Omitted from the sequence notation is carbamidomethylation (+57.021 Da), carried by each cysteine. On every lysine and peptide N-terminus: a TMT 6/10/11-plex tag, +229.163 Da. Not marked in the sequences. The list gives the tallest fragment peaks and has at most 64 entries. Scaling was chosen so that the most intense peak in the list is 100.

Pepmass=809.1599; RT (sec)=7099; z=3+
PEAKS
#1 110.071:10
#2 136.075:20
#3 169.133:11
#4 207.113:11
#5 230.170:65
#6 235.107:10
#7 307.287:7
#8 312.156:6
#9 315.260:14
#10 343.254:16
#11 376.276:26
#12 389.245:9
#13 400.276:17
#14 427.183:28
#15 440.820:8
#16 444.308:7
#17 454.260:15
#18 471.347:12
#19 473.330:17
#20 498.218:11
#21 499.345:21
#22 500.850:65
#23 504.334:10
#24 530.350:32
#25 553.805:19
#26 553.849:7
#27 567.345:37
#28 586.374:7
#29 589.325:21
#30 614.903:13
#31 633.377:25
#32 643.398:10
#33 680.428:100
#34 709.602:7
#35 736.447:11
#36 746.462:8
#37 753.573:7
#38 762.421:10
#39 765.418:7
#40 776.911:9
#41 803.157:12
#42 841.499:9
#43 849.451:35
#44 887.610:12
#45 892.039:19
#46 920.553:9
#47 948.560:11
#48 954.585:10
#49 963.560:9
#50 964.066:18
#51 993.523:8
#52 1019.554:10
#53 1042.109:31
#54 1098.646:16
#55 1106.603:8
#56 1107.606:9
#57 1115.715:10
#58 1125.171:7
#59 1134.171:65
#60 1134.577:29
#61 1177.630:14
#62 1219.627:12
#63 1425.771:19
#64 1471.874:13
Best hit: IGVSGPTLGGELDLKGPK 99%
PTMs: only the fixed ones
Elemental formula: C101[13C]12H192N23[15N]3O31
Calculated monoisotopic mass: 2424.4560 Da
Mass error: +0.8 ppm
Bonds covered: 14 of 17
Taxon: Felis catus
Matched peaks: 376.276 y1, 473.330 y2, 530.350 y3, 887.610 y4, 444.308 y4^2+, 500.850 y5^2+, 1115.715 y6, 614.903 y7^2+, 1471.874 y10, 736.447 y10^2+, 892.039 y13^2+, 920.553 y14^2+, 964.066 y15^2+, 1042.109 y17^2+, 343.254 b1, 400.276 b2, 499.345 b3, 586.374 b4, 643.398 b5, 841.499 b7, 954.585 b8, 1425.771 b13, 948.560 b15^2+, 315.260 a1, 471.347 a3, 803.157 p-H2O^3+, 230.170 cleaved tag

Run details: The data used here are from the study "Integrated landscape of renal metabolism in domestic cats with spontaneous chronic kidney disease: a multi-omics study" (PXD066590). This sample is of Felis catus origin. The sample: material: kidney medulla. Enzyme used for proteolysis: trypsin. MS used: Orbitrap Fusion Lumos.